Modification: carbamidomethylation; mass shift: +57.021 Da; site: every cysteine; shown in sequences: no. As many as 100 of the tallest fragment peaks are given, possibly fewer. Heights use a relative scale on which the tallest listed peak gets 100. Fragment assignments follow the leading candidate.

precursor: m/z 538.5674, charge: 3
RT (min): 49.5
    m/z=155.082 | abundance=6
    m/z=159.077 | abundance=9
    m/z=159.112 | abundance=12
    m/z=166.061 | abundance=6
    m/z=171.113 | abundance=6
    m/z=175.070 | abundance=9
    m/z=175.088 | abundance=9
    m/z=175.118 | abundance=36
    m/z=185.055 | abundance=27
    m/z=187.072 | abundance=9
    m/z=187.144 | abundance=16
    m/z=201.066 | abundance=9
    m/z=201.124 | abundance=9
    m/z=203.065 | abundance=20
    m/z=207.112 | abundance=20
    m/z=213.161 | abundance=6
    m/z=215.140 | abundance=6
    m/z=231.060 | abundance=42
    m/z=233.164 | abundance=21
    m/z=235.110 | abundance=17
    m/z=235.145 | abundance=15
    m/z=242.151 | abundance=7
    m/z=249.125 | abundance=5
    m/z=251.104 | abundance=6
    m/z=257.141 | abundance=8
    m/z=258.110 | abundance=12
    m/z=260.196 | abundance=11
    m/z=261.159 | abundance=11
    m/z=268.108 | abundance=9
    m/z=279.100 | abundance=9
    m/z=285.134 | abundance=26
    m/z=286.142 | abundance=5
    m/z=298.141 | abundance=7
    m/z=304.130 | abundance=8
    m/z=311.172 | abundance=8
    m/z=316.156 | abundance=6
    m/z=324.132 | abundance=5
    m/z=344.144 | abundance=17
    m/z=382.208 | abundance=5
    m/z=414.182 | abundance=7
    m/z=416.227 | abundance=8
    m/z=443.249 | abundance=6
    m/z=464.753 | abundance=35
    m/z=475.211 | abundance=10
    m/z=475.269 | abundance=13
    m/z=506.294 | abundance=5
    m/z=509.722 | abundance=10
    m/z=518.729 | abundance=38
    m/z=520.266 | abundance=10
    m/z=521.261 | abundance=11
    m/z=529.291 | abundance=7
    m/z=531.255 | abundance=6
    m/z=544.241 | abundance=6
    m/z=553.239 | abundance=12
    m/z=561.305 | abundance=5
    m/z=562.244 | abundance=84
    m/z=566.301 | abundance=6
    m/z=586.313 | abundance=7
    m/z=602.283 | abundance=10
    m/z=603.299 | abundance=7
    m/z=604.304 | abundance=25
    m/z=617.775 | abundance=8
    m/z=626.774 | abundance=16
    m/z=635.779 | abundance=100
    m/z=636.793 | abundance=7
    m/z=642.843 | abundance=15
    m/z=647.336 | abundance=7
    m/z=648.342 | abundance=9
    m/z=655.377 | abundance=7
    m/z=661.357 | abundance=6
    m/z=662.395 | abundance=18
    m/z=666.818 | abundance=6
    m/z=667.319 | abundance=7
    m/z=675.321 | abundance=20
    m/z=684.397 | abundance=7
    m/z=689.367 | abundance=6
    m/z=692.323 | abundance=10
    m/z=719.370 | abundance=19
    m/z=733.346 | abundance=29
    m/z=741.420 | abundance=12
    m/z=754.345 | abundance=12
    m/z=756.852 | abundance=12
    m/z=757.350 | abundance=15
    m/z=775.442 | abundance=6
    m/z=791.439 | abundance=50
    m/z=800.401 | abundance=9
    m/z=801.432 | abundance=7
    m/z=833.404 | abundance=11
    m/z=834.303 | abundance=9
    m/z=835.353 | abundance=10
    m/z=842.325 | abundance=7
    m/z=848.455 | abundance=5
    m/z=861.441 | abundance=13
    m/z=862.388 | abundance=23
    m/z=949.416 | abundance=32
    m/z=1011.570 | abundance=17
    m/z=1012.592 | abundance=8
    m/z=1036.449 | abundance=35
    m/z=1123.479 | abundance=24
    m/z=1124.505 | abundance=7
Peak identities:
y11^2+ 635.779
y10^2+ 562.244
b2 231.060
y9^2+ 518.729
y1 175.118
y9 1036.449
y8 949.416
y6 733.346
y5 604.304
y10 1123.479
y7 862.388
internal IF-CO 233.164
a2 203.065
b3 344.144
y11-H2O^2+ 626.774
y10-H2O^2+ 553.239
internal IF 261.159
y9-H2O^2+ 509.722
y8^2+ 475.211
y12^2+ 692.323
internal EG-CO 159.077
internal SS 175.070
internal EG 187.072
Ranking:
1. DDIFSSSEEEGKDR (prob. 99%)
Elemental formula: C65H100N18O30
Calculated mass: 1612.6853 Da
Mass error: -3.0 ppm
Explained intensity: 44%
Bonds covered: 9 of 13
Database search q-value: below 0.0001

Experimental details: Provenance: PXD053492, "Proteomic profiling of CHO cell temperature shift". The sample material stems from Cricetulus griseus. Conditions of this sample: strain: CHO-K1 (monoclonal antibody producing); material: cells; medium: SFM-II; treatment: 37 °C (no shift). The digesting enzyme was trypsin. Recorded with HCD fragmentation (instrument: Orbitrap Eclipse).